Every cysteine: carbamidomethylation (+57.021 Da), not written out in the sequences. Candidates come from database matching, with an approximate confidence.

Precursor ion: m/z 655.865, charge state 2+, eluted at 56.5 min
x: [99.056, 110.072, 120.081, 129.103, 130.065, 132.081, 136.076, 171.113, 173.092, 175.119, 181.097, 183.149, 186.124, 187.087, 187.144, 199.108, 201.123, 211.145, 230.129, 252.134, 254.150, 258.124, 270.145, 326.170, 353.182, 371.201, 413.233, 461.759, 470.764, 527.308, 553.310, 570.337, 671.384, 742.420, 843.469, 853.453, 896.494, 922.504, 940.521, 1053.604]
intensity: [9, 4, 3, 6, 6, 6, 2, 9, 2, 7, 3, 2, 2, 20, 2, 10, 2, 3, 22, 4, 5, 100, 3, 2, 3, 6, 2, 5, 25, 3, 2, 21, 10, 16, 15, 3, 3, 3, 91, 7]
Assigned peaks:
- 171.11: int(AV)
- 173.09: int(TA)
- 175.12: y1
- 181.10: int(PT-H2O)
- 183.15: int(LP-CO)
- 199.11: int(PT)
- 211.15: int(LP)
- 230.13: a2
- 252.13: int(PTA-H2O)
- 258.12: b2
- 270.15: int(PTA)
- 413.23: y8-H2O++
- 461.76: y9-H2O++
- 470.76: y9++
- 527.31: y10++
- 553.31: y5-NH3
- 570.34: y5
- 671.38: y6
- 742.42: y7
- 843.47: y8
- 922.50: y9-H2O
- 940.52: y9
- 1053.60: y10
Call: AWLPTATPQAVR
Certainty: very high
Explained intensity: 81%
Cleavages seen: 7 of 11
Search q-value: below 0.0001
Protein's organism: Myxococcus xanthus
Observed mass: 1309.715 Da
Order taken from the database: A1-W2, P8-V11

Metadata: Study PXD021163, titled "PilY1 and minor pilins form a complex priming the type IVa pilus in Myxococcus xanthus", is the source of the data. Sample source (organism): Myxococcus xanthus DK 1622. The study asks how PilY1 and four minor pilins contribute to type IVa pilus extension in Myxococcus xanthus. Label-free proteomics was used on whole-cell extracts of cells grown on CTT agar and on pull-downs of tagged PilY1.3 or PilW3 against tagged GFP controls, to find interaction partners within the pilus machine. Conditions of this sample: strain: DK1622 derivative. The proteins had been digested by trypsin. The spectra were recorded on Q Exactive.